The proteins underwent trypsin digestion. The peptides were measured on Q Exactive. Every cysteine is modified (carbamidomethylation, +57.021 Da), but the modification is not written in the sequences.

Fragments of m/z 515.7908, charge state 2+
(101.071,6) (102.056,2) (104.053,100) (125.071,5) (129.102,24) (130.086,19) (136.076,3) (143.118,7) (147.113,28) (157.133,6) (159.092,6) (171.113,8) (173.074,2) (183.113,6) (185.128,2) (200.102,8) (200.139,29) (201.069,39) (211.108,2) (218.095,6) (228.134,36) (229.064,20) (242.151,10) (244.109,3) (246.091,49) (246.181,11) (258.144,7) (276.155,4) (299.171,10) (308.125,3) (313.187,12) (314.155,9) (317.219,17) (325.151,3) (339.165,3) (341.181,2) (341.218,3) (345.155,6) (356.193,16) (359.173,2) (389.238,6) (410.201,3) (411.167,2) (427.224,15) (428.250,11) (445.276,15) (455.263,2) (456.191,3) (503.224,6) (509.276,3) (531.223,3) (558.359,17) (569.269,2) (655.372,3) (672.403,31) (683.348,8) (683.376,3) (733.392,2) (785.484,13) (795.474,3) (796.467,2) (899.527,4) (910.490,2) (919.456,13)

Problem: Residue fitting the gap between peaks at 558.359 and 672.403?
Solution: Delta = 114.044; match: asparagine (N) (residue mass 114.043).

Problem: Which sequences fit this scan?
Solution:
1. MNINIQAVK | fairly confident
2. MNINLQAVK | doubtful

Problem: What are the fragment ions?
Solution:
m/z 101.071: imm. Q
m/z 104.053: imm. M
m/z 129.102: y1-H2O
m/z 130.086: y1-NH3
m/z 143.118: int. AV-CO
m/z 147.113: y1
m/z 171.113: int. AV
m/z 200.102: int. QA
m/z 200.139: int. NI-CO
m/z 218.095: a2
m/z 228.134: int. NI
m/z 229.064: b2-NH3
m/z 242.151: int. IQ
m/z 246.091: b2
m/z 246.181: y2
m/z 299.171: int. QAV
m/z 313.187: int. IQA
m/z 317.219: y3
m/z 341.218: int. INI
m/z 356.193: int. NIQ
m/z 359.173: b3
m/z 428.250: y4-NH3
m/z 445.276: y4
m/z 455.263: int. NINI
m/z 456.191: b4-NH3
m/z 558.359: y5
m/z 569.269: b5-NH3
m/z 655.372: y6-NH3
m/z 672.403: y6
m/z 785.484: y7
m/z 899.527: y8

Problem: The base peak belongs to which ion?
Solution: m/z 104.053, ion imm. M, the immonium ion of methionine.